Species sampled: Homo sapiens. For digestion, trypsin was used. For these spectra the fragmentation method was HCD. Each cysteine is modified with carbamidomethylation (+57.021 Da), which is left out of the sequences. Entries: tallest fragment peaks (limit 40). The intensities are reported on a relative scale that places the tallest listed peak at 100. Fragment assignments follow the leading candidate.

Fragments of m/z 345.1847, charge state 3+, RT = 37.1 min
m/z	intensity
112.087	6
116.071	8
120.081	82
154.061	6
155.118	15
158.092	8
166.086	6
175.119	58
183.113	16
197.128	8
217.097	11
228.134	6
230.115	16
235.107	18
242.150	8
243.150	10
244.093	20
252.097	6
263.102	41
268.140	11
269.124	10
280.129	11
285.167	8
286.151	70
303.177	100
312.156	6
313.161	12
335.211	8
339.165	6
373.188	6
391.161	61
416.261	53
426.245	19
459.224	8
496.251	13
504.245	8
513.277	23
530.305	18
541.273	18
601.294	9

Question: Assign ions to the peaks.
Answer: y1 +R at 175.12; y2 +Q at 303.18; y3 +I at 416.26; y4 +N at 530.31; b2 +FD at 263.10; b3 +Q at 391.16; b4 +L at 504.25; y1-NH3 at 158.09; y2-H2O at 285.17; y2-NH3 at 286.15; y4-NH3 at 513.28; a2 at 235.11; internal LN at 228.13; internal QL at 242.15; internal DQ at 244.09; Imm-R-NH3 at 112.09; Imm-F at 120.08

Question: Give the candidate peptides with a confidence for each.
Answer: FDQLNIQR - 99%

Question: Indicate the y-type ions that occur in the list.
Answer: y1, y2, y3 and y4.

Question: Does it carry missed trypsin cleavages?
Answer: There are none.

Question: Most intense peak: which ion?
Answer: Assignment for m/z 303.177: y2, i.e. the last 2 residues (QR), charge 1+.

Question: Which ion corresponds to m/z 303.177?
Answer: The peak at m/z 303.177 comes from y2, that is, the last 2 residues (QR), charge 1+.